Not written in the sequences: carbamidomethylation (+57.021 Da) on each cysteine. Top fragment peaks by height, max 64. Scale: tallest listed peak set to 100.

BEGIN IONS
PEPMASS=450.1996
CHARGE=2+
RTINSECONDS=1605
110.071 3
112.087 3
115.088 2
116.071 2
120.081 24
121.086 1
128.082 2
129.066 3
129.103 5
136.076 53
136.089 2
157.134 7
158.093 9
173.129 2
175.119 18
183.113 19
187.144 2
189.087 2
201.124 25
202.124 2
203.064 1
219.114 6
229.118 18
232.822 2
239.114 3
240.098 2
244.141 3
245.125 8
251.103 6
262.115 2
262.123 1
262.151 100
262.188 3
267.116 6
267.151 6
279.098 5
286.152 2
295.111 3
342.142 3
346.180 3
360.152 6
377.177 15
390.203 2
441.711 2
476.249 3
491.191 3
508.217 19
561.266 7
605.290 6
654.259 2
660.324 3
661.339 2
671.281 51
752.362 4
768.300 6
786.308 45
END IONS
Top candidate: LDYMDSR 99%
Formula: C37H58N10O14S | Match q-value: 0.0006 | Species: Homo sapiens | Precursor neutral mass: 898.385 Da | Cleavage: one end was not made by the enzyme
Annotated peaks: y2 = 262.151; immonium Y = 136.076; y5 = 671.281; y6 = 786.308; a2 = 201.124; y4 = 508.217; y1 = 175.119; b2 = 229.118; y3 = 377.177; y1-NH3 = 158.093; y2-NH3 = 245.125; y6-H2O = 768.300; internal-YM-CO = 267.116; y3-NH3 = 360.152; internal-DY-CO = 251.103; internal-DY = 279.098; y4-NH3 = 491.191; immonium R-NH3 = 112.087; y2-H2O = 244.141; internal-YM = 295.111; y5-NH3 = 654.259; a2 isotope = 202.124

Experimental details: The sample is from Homo sapiens. Conditions of this sample: material: urine; method: Orbitrap Exploris 480, FAIMS 3 compensation voltages, 180 min gradient. The peptides result from digestion with trypsin. Fragmentation technique: HCD.